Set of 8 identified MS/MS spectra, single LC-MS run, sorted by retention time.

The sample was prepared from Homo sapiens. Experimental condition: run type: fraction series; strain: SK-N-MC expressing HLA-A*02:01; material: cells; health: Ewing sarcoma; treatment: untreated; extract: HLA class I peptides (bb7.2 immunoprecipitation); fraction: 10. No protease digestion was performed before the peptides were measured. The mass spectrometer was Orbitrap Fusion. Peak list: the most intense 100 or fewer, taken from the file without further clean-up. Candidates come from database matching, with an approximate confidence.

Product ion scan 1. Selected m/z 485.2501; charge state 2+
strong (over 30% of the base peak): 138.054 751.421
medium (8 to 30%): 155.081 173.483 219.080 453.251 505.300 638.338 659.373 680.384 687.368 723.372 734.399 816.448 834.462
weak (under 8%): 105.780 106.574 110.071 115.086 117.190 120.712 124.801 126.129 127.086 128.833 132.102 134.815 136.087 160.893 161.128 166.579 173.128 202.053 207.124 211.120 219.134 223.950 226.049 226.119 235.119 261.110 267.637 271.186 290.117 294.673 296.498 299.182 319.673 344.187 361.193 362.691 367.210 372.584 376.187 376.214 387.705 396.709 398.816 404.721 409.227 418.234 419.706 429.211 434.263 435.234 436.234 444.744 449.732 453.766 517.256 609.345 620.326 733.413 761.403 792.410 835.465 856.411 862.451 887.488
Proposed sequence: AM[Oxidation]AARPHSI
Reliability: very high, 99%
Could also be: none in contention
Theoretical neutral mass: 968.4862 Da
Error: -0.6 ppm
Matched intensity: 54%
Backbone bonds with an ion: 7 of 8
From protein: Heterogeneous nuclear ribonucleoproteins A2/B1 (HNRNPA2B1, P22626)
Precursor neutral mass: 968.486 Da
Order not shown by the fragments: P6-H7
Peak identities: {"110.071": "Imm-H", "132.102": "y1+", "155.081": "b2-CH4SO+", "207.124": "int(PH-CO)", "219.080": "b2+", "219.134": "y2+", "226.119": "b3-CH4SO+", "235.119": "int(PH)", "290.117": "b3+", "299.182": "int(AAR)", "367.210": "y7-H2O++", "376.187": "b7++", "376.214": "y7++", "419.706": "b8++", "435.234": "y4-H2O+", "436.234": "y4-H2O+ iso1", "449.732": "y8++", "453.251": "parent-CH4SO++", "517.256": "b5+", "609.345": "y5+", "680.384": "y6+", "687.368": "b7-CH4SO+", "733.413": "y7-H2O+", "734.399": "y7-NH3+", "751.421": "y7+", "834.462": "y8-CH4SO+", "835.465": "y8-CH4SO+ iso1"}

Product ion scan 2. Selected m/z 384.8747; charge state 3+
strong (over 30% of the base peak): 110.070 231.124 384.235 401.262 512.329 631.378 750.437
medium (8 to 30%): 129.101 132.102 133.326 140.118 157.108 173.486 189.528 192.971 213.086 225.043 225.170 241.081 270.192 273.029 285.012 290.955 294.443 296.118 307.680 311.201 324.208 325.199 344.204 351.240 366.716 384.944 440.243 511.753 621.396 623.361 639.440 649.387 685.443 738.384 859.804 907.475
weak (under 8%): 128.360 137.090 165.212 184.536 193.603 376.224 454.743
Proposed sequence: RLNKHEENL
Reliability: very high, 99%
Could also be: none in contention
Theoretical neutral mass: 1151.6047 Da
Error: -2.1 ppm
Matched intensity: 32%
Backbone bonds with an ion: 5 of 8
From protein: Large ribosomal subunit protein uL29 (RPL35, P42766)
Precursor neutral mass: 1151.602 Da
Order not shown by the fragments: R1-L2, N3-K4
Peak identities: {"110.070": "Imm-H", "132.102": "y1+", "270.192": "b2+", "325.199": "b5++", "512.329": "b4+", "621.396": "a5+", "631.378": "b5-H2O+", "649.387": "b5+", "907.475": "b7+"}

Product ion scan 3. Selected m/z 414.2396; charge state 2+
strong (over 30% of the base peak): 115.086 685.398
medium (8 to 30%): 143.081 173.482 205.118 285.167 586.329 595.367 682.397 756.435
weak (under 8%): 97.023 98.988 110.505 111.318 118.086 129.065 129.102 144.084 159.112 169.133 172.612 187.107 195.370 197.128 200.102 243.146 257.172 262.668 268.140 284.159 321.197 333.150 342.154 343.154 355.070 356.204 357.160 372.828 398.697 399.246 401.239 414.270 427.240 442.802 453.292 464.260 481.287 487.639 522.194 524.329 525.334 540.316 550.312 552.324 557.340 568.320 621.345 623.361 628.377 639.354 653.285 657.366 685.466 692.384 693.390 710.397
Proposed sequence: AAGARPVSV
Reliability: very high, 99%
Could also be: none in contention
Theoretical neutral mass: 826.4661 Da
Error: -1.8 ppm
Matched intensity: 73%
Backbone bonds with an ion: 7 of 8
From protein: Insulin receptor substrate 2 (IRS2, Q9Y4H2)
Precursor neutral mass: 826.465 Da
Order not shown by the fragments: P6-V7
Peak identities: {"115.086": "a2+", "118.086": "y1+", "129.065": "int(AG)", "143.081": "b2+", "144.084": "b2+ iso1", "169.133": "int(PV-CO)", "187.107": "y2-H2O+", "197.128": "int(PV)", "200.102": "b3+", "205.118": "y2+", "284.159": "int(PVS)", "285.167": "int(GAR)", "356.204": "int(AGAR)", "399.246": "a5+", "401.239": "y4+", "427.240": "b5+", "540.316": "y5-NH3+", "557.340": "y5+", "595.367": "a7+", "623.361": "b7+", "628.377": "y6+", "682.397": "a8+", "685.398": "y7+", "692.384": "b8-H2O+", "693.390": "b8-H2O+ iso1", "710.397": "b8+", "756.435": "y8+"}

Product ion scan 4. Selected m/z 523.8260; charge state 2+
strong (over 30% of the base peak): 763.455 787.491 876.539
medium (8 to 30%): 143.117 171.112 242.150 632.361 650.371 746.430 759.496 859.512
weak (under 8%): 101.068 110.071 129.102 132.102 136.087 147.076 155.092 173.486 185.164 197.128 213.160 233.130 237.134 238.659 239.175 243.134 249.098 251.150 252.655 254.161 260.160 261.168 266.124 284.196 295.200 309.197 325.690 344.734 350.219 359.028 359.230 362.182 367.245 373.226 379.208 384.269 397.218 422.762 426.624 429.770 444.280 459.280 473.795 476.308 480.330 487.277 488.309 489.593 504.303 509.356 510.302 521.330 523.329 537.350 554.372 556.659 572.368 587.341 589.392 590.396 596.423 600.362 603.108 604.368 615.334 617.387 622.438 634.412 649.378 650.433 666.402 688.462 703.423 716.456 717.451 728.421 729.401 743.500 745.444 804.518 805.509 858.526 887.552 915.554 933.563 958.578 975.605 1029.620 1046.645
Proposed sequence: AVLPRLHQL
Reliability: very high, 99%
Could also be: none in contention
Theoretical neutral mass: 1045.6396 Da
Error: -2.1 ppm
Matched intensity: 79%
Backbone bonds with an ion: 8 of 8
From protein: Probable rRNA-processing protein EBP2 (EBNA1BP2, Q99848)
Precursor neutral mass: 1045.637 Da
Order not shown by the fragments: none
Peak identities: {"110.071": "Imm-H", "132.102": "y1+", "143.117": "a2+", "171.112": "b2+", "185.164": "int(VL-CO)", "213.160": "int(VL)", "242.150": "y2-H2O+", "243.134": "y2-NH3+", "251.150": "int(LH)", "254.161": "int(PR)", "260.160": "y2+", "266.124": "int(HQ)", "284.196": "b3+", "367.245": "int(LPR)", "379.208": "y3-H2O+", "397.218": "y3+", "480.330": "int(LPRL)", "488.309": "y8++", "504.303": "int(PRLH)", "509.356": "a5+", "510.302": "y4+", "537.350": "b5+", "622.438": "a6+", "632.361": "int(PRLHQ)", "649.378": "y5-NH3+", "650.433": "b6+", "666.402": "y5+", "746.430": "y6-NH3+", "759.496": "a7+", "763.455": "y6+", "787.491": "b7+", "859.512": "y7-NH3+", "876.539": "y7+", "887.552": "a8+", "915.554": "b8+", "958.578": "y8-NH3+", "975.605": "y8+", "1046.645": "parent+"}

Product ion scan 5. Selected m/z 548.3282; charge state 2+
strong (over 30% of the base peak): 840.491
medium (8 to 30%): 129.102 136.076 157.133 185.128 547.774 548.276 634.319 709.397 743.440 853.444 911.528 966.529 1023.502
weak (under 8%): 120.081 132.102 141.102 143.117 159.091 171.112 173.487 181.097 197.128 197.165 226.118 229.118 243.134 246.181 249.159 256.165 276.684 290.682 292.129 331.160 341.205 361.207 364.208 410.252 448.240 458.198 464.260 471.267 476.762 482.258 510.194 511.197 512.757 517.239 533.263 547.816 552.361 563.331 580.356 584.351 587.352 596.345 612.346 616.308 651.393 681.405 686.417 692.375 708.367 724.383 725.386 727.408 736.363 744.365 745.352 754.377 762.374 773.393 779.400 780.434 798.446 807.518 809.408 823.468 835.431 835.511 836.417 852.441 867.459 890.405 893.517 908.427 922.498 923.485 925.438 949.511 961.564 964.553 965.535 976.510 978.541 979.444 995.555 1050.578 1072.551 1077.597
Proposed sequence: ALAPGVRAVEL
Reliability: very high, 99%
Could also be: none in contention
Theoretical neutral mass: 1094.6448 Da
Error: -2.7 ppm
Matched intensity: 44%
Backbone bonds with an ion: 7 of 10
From protein: E3 ubiquitin-protein ligase RNF114 (RNF114, Q9Y508)
Precursor neutral mass: 1094.642 Da
Order not shown by the fragments: A1-L2, R7-V9
Peak identities: {"132.102": "y1+", "143.117": "int(AV-CO)", "157.133": "a2+", "171.112": "int(AV)", "185.128": "b2+", "226.118": "int(APG)", "229.118": "int(VE)", "243.134": "y2-H2O+", "256.165": "b3+", "410.252": "int(PGVR)", "580.356": "int(PGVRAV)", "587.352": "y5+", "686.417": "y6+", "743.440": "y7+", "807.518": "a9+", "823.468": "y8-NH3+", "835.511": "b9+", "840.491": "y8+", "893.517": "y9-H2O+", "911.528": "y9+", "964.553": "b10+"}

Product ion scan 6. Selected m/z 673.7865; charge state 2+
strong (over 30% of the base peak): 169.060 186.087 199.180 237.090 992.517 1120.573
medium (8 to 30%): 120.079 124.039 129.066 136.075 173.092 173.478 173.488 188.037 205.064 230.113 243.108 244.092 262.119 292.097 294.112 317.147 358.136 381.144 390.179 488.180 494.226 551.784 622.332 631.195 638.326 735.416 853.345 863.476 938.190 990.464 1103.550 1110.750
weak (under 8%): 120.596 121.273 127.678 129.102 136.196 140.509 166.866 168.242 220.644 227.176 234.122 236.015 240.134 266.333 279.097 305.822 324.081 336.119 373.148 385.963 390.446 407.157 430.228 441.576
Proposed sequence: GQFNQDYLSGM[Oxidation]A
Reliability: high, 90%
Could also be: none in contention
Theoretical neutral mass: 1345.5609 Da
Error: -1.8 ppm
Matched intensity: 35%
Backbone bonds with an ion: 5 of 11
From protein: Annexin A11 (ANXA11, P50995)
Precursor neutral mass: 1345.558 Da
Order not shown by the fragments: G1-Q2, F3-Y7, M11-A12
Peak identities: {"120.079": "Imm-F", "136.075": "Imm-Y", "169.060": "b2-NH3+", "173.092": "y2-CH4SO+", "186.087": "b2+", "230.113": "y3-CH4SO+", "237.090": "y2+", "292.097": "int(SGM[Oxidation])", "294.112": "y3+", "317.147": "y4-CH4SO+", "358.136": "int(NQD)", "381.144": "y4+", "390.179": "int(QFN)", "407.157": "int(QDY)", "430.228": "y5-CH4SO+", "494.226": "y5+", "853.345": "b7+"}

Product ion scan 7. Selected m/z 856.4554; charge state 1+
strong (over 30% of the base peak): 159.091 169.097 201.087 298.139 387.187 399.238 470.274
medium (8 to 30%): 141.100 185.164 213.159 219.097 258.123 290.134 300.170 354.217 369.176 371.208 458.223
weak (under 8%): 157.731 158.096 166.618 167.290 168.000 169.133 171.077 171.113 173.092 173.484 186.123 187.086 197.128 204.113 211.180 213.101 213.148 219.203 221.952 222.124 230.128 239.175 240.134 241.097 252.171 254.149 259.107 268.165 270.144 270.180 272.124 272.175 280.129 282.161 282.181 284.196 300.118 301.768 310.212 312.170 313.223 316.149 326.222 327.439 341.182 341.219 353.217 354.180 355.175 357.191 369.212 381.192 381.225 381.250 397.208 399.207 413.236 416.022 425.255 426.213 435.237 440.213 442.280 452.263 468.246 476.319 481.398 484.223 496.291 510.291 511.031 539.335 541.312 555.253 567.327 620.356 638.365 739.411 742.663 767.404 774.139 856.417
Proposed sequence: VLWAPAEA
Reliability: very high, 99%
Could also be: none in contention
Theoretical neutral mass: 855.4491 Da
Error: -1.1 ppm
Matched intensity: 81%
Backbone bonds with an ion: 6 of 7
From protein: Sphingomyelin phosphodiesterase (SMPD1, P17405)
Precursor neutral mass: 855.448 Da
Order not shown by the fragments: V1-L2
Peak identities: {"159.091": "Imm-W", "169.097": "int(AP)", "185.164": "a2+", "201.087": "y2-H2O+", "213.159": "b2+", "219.097": "y2+", "230.128": "int(WA-CO)", "240.134": "int(APA)", "258.123": "int(WA)", "272.124": "y3-H2O+", "272.175": "int(LW-CO)", "280.129": "int(PAE-H2O)", "290.134": "y3+", "298.139": "int(PAE)", "300.170": "int(LW)", "355.175": "int(WAP)", "369.176": "y4-H2O+", "371.208": "int(LWA)", "387.187": "y4+", "399.238": "b3+", "426.213": "int(WAPA)", "440.213": "y5-H2O+", "442.280": "a4+", "452.263": "b4-H2O+", "458.223": "y5+", "470.274": "b4+", "539.335": "a5+", "567.327": "b5+", "620.356": "b6-H2O+", "638.365": "b6+", "739.411": "a7+", "767.404": "b7+"}

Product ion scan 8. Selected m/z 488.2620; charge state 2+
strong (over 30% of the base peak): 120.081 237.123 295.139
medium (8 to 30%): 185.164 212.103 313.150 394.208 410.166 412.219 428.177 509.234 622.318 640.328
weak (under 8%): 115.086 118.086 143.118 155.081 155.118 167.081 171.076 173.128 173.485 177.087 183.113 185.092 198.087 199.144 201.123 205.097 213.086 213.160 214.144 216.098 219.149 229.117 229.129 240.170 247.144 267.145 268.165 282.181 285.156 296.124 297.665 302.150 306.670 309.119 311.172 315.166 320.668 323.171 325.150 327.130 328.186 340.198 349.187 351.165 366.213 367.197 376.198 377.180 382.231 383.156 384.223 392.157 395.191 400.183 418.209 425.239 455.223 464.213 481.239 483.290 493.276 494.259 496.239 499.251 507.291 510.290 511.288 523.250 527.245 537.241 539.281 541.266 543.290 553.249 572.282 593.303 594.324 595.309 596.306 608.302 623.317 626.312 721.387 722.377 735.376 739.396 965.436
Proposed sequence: VLDPNTVFA
Reliability: very high, 98%
Could also be: none in contention
Theoretical neutral mass: 974.5073 Da
Error: +2.2 ppm
Matched intensity: 70%
Backbone bonds with an ion: 6 of 8
From protein: Alpha-1-antiproteinase (SERPINA1, P34955)
Precursor neutral mass: 974.509 Da
Order not shown by the fragments: V1-L2, F8-A9
Peak identities: {"120.081": "Imm-F", "173.128": "int(TV-CO)", "183.113": "int(TV-H2O)", "185.092": "int(DP-CO)", "185.164": "a2+", "198.087": "int(NT-H2O)", "201.123": "int(TV)", "212.103": "int(PN)", "213.086": "int(DP)", "213.160": "b2+", "216.098": "int(NT)", "219.149": "int(VF-CO)", "229.117": "int(LD)", "237.123": "y2+", "247.144": "int(VF)", "295.139": "int(PNT-H2O)", "313.150": "int(PNT)", "315.166": "int(NTV)", "327.130": "int(DPN)", "328.186": "b3+", "412.219": "int(PNTV)", "425.239": "b4+", "428.177": "int(DPNT)", "511.288": "a5+", "539.281": "b5+", "622.318": "b6-H2O+", "623.317": "b6-H2O+ iso1", "640.328": "b6+", "721.387": "b7-H2O+", "722.377": "b7-NH3+", "739.396": "b7+"}